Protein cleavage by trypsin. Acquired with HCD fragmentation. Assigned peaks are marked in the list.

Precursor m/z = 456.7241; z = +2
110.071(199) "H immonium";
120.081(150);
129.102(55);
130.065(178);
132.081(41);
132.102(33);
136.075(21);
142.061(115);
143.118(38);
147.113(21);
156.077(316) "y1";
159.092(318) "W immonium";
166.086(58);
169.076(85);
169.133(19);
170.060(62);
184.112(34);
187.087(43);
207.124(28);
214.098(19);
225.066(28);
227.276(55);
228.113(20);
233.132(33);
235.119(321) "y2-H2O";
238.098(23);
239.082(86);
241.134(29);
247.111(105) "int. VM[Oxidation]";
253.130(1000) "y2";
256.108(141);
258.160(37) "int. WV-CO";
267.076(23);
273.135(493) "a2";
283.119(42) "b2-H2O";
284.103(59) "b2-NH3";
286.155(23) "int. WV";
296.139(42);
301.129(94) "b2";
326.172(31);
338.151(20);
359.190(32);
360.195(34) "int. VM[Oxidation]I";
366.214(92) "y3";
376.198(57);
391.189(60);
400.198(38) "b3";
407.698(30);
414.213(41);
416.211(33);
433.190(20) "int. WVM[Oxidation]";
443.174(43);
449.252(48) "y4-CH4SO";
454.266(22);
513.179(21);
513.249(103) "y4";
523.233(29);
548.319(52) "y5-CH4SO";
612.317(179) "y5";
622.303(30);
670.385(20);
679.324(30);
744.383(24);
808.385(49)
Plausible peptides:
* NWVM[Oxidation]IPH (99%)
Elemental formula: C42H61N11O10S; Calculated mass: 911.4324 Da; Error: +1.4 ppm; Bonds covered: 5 of 6; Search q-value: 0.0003; Termini: one end was not made by the enzyme; Order taken from the database: N1-W2